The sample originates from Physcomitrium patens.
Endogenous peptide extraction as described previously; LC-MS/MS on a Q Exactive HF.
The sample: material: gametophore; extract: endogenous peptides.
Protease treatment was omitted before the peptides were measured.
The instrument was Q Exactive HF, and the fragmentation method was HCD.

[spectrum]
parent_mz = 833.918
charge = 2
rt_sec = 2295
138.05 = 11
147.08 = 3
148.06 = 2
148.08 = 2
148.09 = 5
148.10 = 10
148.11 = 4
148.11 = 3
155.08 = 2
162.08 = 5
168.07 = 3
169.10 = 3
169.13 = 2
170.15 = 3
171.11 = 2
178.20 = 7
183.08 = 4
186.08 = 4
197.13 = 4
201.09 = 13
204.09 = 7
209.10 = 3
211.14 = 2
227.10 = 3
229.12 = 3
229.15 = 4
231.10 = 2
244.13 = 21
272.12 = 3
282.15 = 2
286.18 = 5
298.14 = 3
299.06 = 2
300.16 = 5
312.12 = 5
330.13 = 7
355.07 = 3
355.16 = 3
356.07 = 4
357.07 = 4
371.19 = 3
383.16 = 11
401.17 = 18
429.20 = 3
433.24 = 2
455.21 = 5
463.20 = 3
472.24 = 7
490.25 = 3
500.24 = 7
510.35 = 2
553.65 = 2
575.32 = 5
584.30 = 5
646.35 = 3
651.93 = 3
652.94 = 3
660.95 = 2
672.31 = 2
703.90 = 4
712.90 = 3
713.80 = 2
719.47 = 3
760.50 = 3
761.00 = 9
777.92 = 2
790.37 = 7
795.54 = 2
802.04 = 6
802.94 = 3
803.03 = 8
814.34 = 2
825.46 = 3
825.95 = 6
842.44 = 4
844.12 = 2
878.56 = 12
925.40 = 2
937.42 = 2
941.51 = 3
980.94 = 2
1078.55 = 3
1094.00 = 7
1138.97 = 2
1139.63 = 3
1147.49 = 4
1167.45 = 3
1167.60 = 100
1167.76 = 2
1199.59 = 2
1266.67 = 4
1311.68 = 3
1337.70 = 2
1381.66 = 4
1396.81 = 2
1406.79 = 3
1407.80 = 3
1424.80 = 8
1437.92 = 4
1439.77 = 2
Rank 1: EAEAVPEVAEREAPVA
P(correct): 0.90
Modifications: none
Bond coverage: 7 of 15
Neutral mass: 1665.821 Da
Peak assignments: 171.11 -> y2-H2O; 183.08 -> b2-H2O; 201.09 -> b2; 272.12 -> int AEA; 282.15 -> int EAV-H2O; 286.18 -> y3; 298.14 -> int EAP; 300.16 -> int EAV; 312.12 -> b3-H2O; 330.13 -> b3; 371.19 -> int AEAV; 383.16 -> b4-H2O; 401.17 -> b4; 429.20 -> int EVAE; 472.24 -> a5; 500.24 -> b5; 584.30 -> y11++; 842.44 -> y8; 941.51 -> y9; 1167.60 -> y11; 1266.67 -> y12; 1337.70 -> y13; 1381.66 -> b13